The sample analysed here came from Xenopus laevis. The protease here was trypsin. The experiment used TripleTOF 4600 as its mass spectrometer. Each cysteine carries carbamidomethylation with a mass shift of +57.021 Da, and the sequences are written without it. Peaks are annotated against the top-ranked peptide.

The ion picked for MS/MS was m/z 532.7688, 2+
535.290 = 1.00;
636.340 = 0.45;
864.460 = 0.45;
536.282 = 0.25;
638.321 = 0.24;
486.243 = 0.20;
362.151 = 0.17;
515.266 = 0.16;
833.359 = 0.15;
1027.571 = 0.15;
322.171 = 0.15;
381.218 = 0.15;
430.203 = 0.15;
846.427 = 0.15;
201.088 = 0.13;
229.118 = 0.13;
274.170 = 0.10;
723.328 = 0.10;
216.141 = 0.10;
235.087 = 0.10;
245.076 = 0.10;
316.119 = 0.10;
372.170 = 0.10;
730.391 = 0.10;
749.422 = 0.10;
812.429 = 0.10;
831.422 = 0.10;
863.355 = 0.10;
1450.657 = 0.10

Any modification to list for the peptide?
No modifications to list.

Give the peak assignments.
| m/z | ion |
|---|---|
| 201.088 | b2+ |
| 229.118 | int(DL) |
| 316.119 | b3+ |
| 381.218 | y3+ |
| 535.290 | y5+ |
| 636.340 | y6+ |
| 749.422 | y7+ |
| 846.427 | y8-H2O+ |
| 864.460 | y8+ |

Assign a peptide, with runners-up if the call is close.
AEDLTPGFSK (confidence 99%)

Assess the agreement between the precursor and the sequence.
Computed m/z 532.7666, giving +4.2 ppm error.